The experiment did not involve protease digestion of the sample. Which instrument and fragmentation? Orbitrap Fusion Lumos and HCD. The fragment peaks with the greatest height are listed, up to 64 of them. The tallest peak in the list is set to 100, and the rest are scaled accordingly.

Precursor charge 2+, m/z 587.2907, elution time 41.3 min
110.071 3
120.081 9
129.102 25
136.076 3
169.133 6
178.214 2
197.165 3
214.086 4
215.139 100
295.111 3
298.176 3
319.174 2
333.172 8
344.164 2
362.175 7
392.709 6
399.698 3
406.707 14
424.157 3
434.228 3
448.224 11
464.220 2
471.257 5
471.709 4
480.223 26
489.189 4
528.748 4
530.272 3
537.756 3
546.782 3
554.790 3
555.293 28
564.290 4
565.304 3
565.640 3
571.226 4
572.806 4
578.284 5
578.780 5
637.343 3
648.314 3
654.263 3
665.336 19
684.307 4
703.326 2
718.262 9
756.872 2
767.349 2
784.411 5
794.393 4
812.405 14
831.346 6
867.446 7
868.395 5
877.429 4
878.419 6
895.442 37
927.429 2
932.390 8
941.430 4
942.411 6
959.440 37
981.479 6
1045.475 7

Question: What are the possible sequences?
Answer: KLNDGHFM[+15.9949]PV
ID confidence: 99%

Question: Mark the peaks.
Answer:
215.139	y_2
362.175	y_3
703.326	y_6
932.390	y_8
1045.475	y_9
471.257	b_4
665.336	b_6
333.172	b_6²⁺
812.405	b_7
406.707	b_7²⁺
959.440	b_8
480.223	b_8²⁺
528.748	b_9²⁺
298.176	y_3-CH4SO
344.164	y_3-H2O
868.395	y_8-CH4SO
981.479	y_9-CH4SO
648.314	b_6-NH3
794.393	b_7-H2O
895.442	b_8-CH4SO
941.430	b_8-H2O
942.411	b_8-NH3
471.709	b_8-NH3²⁺
637.343	a_6
784.411	a_7
555.293	precursor-CH4SO²⁺
578.284	precursor-H2O²⁺
578.780	precursor-NH3²⁺
295.111	internal FM[+15.9949]
424.157	internal NDGH
489.189	internal GHFM[+15.9949]
110.071	Imm-H
120.081	Imm-F